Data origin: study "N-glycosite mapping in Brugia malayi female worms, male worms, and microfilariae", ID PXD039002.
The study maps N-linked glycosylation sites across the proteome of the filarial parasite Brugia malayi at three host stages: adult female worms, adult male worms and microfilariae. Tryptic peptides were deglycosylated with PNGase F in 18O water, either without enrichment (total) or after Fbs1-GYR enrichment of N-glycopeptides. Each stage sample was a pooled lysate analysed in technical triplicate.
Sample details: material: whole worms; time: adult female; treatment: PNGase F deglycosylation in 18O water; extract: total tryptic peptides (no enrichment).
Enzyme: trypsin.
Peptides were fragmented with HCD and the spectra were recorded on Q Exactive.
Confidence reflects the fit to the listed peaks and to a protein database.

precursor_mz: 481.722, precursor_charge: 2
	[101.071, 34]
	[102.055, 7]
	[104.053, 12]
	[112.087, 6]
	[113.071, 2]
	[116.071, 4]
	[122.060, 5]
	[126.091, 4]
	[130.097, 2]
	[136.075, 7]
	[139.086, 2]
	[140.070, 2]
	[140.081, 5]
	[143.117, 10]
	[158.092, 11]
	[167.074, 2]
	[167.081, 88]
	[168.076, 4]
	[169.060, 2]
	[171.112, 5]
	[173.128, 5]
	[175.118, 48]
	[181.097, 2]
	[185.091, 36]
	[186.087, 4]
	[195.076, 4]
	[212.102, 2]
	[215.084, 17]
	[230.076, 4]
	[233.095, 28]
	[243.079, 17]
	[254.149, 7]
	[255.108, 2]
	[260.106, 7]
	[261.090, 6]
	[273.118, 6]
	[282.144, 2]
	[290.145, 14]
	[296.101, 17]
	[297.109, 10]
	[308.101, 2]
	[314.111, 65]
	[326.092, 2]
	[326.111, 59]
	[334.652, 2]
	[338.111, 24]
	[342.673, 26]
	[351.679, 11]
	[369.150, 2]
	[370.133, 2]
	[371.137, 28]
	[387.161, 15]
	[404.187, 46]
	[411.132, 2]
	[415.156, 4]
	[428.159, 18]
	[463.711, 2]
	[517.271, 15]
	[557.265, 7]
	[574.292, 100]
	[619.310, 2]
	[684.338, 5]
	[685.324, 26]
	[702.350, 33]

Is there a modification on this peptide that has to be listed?
No modifications to list.

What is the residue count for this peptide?
8 amino acid residues.

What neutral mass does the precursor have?
With 1.00728 as the proton mass, (m/z − 1.00728) × 2 = 961.429 Da.

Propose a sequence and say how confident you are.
{"EMQGLNDR": "very high, 99%"}

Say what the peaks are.
y1 175.118 | y2 290.145 | y3 404.187 | y4 517.271 | y5 574.292 | y6 702.350 | y6 2+ 351.679 | b2 261.090 | y1-NH3 158.092 | y2-NH3 273.118 | y3-NH3 387.161 | y5-NH3 557.265 | y6-H2O 684.338 | y6-NH3 685.324 | y6-H2O 2+ 342.673 | b2-H2O 243.079 | b3-H2O 371.137 | b4-H2O 428.159 | a1 102.055 | a2 233.095 | int. GL-CO 143.117 | int. GL 171.112 | int. QG 186.087 | int. ND 230.076 | int. MQ 260.106 | Q immonium 101.071 | M immonium 104.053 | R-NH3 immonium 112.087

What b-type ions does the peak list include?
b2.

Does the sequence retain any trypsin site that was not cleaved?
None present.